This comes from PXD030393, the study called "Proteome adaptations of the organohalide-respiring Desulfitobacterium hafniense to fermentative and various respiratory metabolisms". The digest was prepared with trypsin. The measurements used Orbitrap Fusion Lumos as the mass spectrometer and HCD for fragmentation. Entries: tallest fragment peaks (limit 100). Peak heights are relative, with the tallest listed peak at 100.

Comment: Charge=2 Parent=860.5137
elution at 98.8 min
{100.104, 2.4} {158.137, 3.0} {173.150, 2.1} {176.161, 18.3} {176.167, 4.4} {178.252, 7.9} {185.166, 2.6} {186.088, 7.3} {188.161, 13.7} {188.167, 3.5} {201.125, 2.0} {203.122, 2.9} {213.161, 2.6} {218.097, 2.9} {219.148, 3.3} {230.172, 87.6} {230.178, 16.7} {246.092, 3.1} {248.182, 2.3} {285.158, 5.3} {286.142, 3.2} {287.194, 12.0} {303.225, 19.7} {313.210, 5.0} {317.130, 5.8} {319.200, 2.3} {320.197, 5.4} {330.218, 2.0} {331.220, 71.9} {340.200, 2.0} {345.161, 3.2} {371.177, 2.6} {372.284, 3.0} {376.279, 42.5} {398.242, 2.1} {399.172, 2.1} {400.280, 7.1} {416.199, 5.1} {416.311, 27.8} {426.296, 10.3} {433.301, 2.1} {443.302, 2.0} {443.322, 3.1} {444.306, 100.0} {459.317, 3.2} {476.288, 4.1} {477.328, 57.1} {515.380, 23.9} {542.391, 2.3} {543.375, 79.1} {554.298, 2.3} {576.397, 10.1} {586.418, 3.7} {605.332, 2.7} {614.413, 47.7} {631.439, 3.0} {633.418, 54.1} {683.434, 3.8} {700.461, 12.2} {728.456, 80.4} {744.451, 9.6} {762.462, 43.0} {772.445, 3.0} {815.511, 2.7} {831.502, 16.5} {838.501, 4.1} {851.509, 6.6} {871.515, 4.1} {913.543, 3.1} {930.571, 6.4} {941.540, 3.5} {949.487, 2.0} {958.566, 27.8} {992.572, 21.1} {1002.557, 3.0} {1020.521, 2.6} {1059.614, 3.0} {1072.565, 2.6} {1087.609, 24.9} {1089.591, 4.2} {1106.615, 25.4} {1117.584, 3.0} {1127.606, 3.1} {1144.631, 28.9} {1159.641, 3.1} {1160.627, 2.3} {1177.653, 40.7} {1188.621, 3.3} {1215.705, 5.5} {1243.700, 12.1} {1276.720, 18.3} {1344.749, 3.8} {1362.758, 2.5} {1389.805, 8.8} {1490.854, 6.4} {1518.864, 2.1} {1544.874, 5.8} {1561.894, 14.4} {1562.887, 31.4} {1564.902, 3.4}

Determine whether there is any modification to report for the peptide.
Yes, list a TMT 6/10/11-plex tag on the N-terminus and a TMT 6/10/11-plex tag on K12.

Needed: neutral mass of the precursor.
Computed: 1719.013 Da. Method: (m/z − 1.00728) × 2.

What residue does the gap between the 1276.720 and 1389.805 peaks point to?
The spacing comes out at 113.085. That corresponds to leucine or isoleucine (L/I), residue mass 113.084.

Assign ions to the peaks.
376.279 = y1; 477.328 = y2; 576.397 = y3; 633.418 = y4; 762.462 = y5; 992.572 = y7; 1106.615 = y8; 1177.653 = y9; 1276.720 = y10; 1389.805 = y11; 331.220 = b1; 444.306 = b2; 543.375 = b3; 614.413 = b4; 728.456 = b5; 958.566 = b7; 1087.609 = b8; 1144.631 = b9; 1243.700 = b10; 1344.749 = b11; 459.317 = y2-H2O; 744.451 = y5-H2O; 1089.591 = y8-NH3; 1159.641 = y9-H2O; 1160.627 = y9-NH3; 426.296 = b2-H2O; 941.540 = b7-NH3; 1127.606 = b9-NH3; 303.225 = a1; 416.311 = a2; 515.380 = a3; 586.418 = a4; 700.461 = a5; 930.571 = a7; 1059.614 = a8; 1215.705 = a10; 851.509 = prec-H2O++; 185.166 = int(LV-CO); 186.088 = int(AN); 201.125 = int(VT); 213.161 = int(LV); 218.097 = int(NM-CO); 246.092 = int(NM); 285.158 = int(VAN); 286.142 = int(VEG); 317.130 = int(ANM); 345.161 = int(NMV); 398.242 = int(LVAN); 416.199 = int(VANM); 230.172 = tag ion

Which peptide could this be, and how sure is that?
[TMT6plex]-TLVANMVEGVTK[TMT6plex]
Probability: 99%

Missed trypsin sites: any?
It has none.

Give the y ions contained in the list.
y1, y2, y3, y4, y5, y7, y8, y9, y10 and y11.

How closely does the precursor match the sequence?
Compared with the calculated m/z (860.5076), the error amounts to +7.1 ppm.